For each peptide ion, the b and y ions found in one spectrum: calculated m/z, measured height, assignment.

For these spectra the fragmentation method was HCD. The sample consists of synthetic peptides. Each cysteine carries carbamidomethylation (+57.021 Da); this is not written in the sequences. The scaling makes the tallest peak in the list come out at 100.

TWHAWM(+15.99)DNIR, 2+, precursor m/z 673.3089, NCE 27
175.119 (4) y1
288.134 (6) b2
402.246 (8) y3
425.193 (34) b3
496.230 (15) b4
517.273 (2) y4
529.745 (100) y8++
622.785 (6) y9++
664.308 (13) y5
682.310 (3) b5
850.388 (26) y6
921.425 (36) y7
1058.484 (16) y8

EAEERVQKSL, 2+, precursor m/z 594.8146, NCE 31
132.102 (16) y1
201.087 (32) b2
219.134 (42) y2
529.267 (100) b9++
530.293 (21) y9++
615.273 (29) b5
730.457 (27) y6
842.400 (69) b7
970.495 (65) b8
988.542 (50) y8

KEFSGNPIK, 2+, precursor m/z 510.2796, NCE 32
147.113 (32) y1
258.145 (11) b2
357.250 (34) y3
405.213 (5) b3
528.314 (12) y5
549.267 (4) b5
615.346 (29) y6
663.310 (87) b6
760.362 (5) b7
762.414 (100) y7
873.446 (27) b8
891.457 (77) y8

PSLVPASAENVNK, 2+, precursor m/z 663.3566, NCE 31
147.113 (2) y1
185.092 (13) b2
261.156 (3) y2
298.176 (60) b3
397.245 (24) b4
465.238 (7) y9++
474.267 (4) y4
514.772 (2) y10++
603.310 (2) y5
674.347 (2) y6
761.379 (5) y7
832.416 (4) y8
929.469 (100) y9
1028.537 (7) y10
1141.621 (3) y11
1228.653 (3) y12

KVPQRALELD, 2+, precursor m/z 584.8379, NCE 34
134.045 (6) y1
228.171 (16) b2
247.129 (9) y2
461.777 (4) b8++
471.256 (32) y8++
518.319 (1) b9++
716.394 (3) y6
844.452 (3) y7
922.547 (3) b8
941.505 (100) y8
1040.573 (6) y9

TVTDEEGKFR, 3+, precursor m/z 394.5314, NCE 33
175.119 (73) y1
201.123 (35) b2
254.156 (12) y4++
318.677 (9) y5++
322.187 (40) y2
383.198 (15) y6++
440.712 (36) y7++
450.282 (11) y3
491.235 (35) y8++
507.304 (100) y4
540.770 (3) y9++
636.346 (72) y5
765.389 (70) y6
880.416 (37) y7
981.464 (6) y8

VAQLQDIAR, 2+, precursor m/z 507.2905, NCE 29
171.113 (36) b2
175.119 (8) y1
246.156 (18) y2
299.171 (45) b3
358.208 (2) y6++
359.240 (17) y3
412.255 (7) b4
422.238 (18) y7++
457.756 (11) y8++
474.267 (33) y4
602.326 (73) y5
715.410 (100) y6
843.468 (53) y7
914.505 (32) y8

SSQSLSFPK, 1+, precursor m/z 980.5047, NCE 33
147.113 (13) y1
175.071 (4) b2
244.166 (100) y2
303.130 (16) b3
390.162 (37) b4
391.234 (52) y3
478.266 (40) y4
503.246 (11) b5
590.278 (17) b6
591.350 (12) y5
678.382 (14) y6
737.346 (7) b7
806.441 (4) y7
893.473 (2) y8

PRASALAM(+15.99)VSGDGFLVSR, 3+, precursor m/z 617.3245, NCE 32
175.119 (16) y1
254.161 (3) b2
262.151 (13) y2
298.679 (5) b6++
325.198 (3) b3
334.198 (27) b7++
361.219 (14) y3
407.716 (55) b8++
412.230 (3) b4
457.250 (5) b9++
474.303 (19) y4
483.267 (12) b5
500.766 (9) b10++
586.790 (3) b12++
596.352 (46) b6
615.301 (2) b13++
621.372 (9) y5
667.389 (100) b7
678.393 (54) y6
719.872 (1) y14++
745.377 (2) b15++
763.388 (2) y15++
793.420 (20) y7
794.911 (1) b16++
814.424 (56) b8
850.442 (71) y8
876.957 (2) y17++
913.492 (6) b9
937.474 (99) y9
1000.524 (1) b10
1036.542 (30) y10
1183.578 (1) y11

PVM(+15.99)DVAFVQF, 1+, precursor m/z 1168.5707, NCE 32
197.128 (11) b2
294.145 (3) y2
344.164 (42) b3
393.213 (2) y3
459.191 (100) b4
558.259 (56) b5
629.296 (64) b6
776.365 (37) b7
875.433 (10) b8
1003.492 (2) b9

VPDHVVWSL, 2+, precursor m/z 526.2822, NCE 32
110.071 (13) Imm-H
132.102 (50) y1
197.128 (4) b2
219.134 (70) y2
274.645 (5) b5++
324.179 (7) b6++
405.213 (9) y3
449.214 (49) b4
548.283 (100) b5
647.351 (70) b6
833.430 (24) b7
920.462 (17) b8
952.489 (8) y8

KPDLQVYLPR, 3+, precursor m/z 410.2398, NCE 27
136.589 (1) y2++
175.119 (14) y1
193.132 (1) y3++
226.155 (5) b2
272.172 (52) y2
274.663 (3) y4++
291.666 (8) b5++
341.182 (6) b3
385.256 (47) y3
454.266 (21) b4
548.319 (100) y4
582.325 (50) b5
647.388 (28) y5
681.393 (29) b6
844.456 (5) b7

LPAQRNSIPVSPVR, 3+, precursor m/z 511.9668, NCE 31
175.119 (4) y1
211.144 (4) b2
327.700 (39) y6++
371.240 (5) y3
384.212 (33) b7++
427.758 (2) y8++
440.754 (7) b8++
458.272 (23) y4
557.341 (10) y5
626.860 (3) y11++
654.393 (100) y6
662.378 (25) y12++
710.905 (32) y13++
767.416 (21) b7
880.500 (12) b8